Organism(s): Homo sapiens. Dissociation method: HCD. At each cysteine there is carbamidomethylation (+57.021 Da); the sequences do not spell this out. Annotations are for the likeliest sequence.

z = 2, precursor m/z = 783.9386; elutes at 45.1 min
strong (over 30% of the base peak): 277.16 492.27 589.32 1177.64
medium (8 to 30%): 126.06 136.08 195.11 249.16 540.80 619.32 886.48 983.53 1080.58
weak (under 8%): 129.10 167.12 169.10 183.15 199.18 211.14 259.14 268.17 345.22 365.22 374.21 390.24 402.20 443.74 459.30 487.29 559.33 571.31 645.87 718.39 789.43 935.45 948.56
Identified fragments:
619.32: y5
718.39: y6 +V
789.43: y7 +A
886.48: y8 +P
443.74: y8^2
983.53: y9 +P
492.27: y9^2
1080.58: y10 +P
540.80: y10^2
1177.64: y11 +P
589.32: y11^2
645.87: y12^2 +I
277.16: b2 +LY
390.24: b3 +I
487.29: b4 +P
948.56: b9
259.14: b2-H2O
249.16: a2
459.30: a4
167.12: PP-CO internal
169.10: PA internal
183.15: IP-CO internal
195.11: PP internal
211.14: IP internal
268.17: PAV internal
365.22: PPAV internal
374.21: YIP internal
559.33: PPPPAV internal
136.08: imm. Y
ID: LYIPPPPAVPYSPR, probability 0.99
Mods: none | Chemical formula: C77H115N17O18 | Theoretical neutral mass: 1565.8606 Da | Cleavages seen: 8 of 13 | Neutral mass: 1565.863 Da